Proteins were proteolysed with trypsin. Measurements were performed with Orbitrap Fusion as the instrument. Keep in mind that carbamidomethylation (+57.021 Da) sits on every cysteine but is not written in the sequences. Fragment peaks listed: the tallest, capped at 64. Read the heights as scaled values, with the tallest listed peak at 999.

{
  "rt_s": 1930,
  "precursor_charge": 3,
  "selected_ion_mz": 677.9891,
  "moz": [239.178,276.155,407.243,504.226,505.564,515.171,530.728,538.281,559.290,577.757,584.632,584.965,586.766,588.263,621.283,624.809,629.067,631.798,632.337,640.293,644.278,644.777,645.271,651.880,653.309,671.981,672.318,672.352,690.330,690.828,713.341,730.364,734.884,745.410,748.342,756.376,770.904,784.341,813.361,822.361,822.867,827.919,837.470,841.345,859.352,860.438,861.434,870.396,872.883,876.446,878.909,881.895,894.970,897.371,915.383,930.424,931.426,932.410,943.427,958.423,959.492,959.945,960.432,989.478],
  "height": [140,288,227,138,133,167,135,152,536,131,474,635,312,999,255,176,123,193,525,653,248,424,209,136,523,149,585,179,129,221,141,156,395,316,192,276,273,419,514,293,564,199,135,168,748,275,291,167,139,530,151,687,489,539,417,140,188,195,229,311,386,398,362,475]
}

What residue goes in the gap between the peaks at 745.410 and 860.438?
The residue mass of aspartate (D) is 115.027, which matches the gap of 115.028.

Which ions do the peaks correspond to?
y_2 (276.155) | b_4 (407.243) | internal HMDM (515.171) | b_5 (538.281) | y_9^2 (559.290) | b_10-18^2 (577.757) | b_10^2 (586.766) | y_14^3 (588.263) | y_15^3 (621.283) | y_10^2 (624.809) | y_16^3 (640.293) | b_11^2 (644.278) | b_6 (653.309) | precursor-18^3 (671.981) | precursor-17^3 (672.318) | y_11^2 (690.330) | y_6 (745.410) | b_7 (784.341) | y_13^2 (813.361) | b_14^2 (822.361) | b_14^2 iso1 (822.867) | y_7 (860.438) | y_7 iso1 (861.434) | b_15-17^2 (870.396) | y_14-18^2 (872.883) | b_15^2 (878.909) | y_14^2 (881.895) | b_8-18 (897.371) | b_8 (915.383) | y_15^2 (931.426) | b_16^2 (943.427) | y_16^2 (959.945) | y_8 (989.478)

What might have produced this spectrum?
LGVHMDMMKEDLNEIEK, confident